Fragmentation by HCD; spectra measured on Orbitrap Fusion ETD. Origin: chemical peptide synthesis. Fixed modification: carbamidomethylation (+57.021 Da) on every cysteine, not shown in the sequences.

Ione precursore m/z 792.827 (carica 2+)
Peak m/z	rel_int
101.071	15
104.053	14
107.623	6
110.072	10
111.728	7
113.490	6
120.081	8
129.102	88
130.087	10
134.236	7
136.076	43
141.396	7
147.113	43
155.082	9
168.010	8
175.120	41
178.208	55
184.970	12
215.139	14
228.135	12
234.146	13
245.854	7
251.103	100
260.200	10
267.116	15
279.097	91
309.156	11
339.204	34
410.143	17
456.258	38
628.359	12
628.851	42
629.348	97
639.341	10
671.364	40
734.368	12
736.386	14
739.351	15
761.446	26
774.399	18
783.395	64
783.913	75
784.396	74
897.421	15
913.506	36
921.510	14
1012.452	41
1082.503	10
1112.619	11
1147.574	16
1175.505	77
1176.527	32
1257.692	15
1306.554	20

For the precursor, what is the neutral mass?
Neutral mass: 1583.639 Da; formula: (m/z − 1.00728) × 2.

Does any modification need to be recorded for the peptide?
Negative.

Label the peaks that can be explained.
| m/z | ion |
|---|---|
| 104.053 | Imm-M |
| 129.102 | y1-H2O+ |
| 130.087 | y1-NH3+ |
| 136.076 | Imm-Y |
| 147.113 | y1+ |
| 234.146 | y2+ |
| 251.103 | a2+ |
| 279.097 | b2+ |
| 410.143 | b3+ |
| 639.341 | y5+ |
| 897.421 | y7+ |
| 1012.452 | y8+ |
| 1175.505 | y9+ |
| 1176.527 | y9+ isotope |
| 1306.554 | y10+ |

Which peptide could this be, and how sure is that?
* DYMYDEEYLESK (0.99)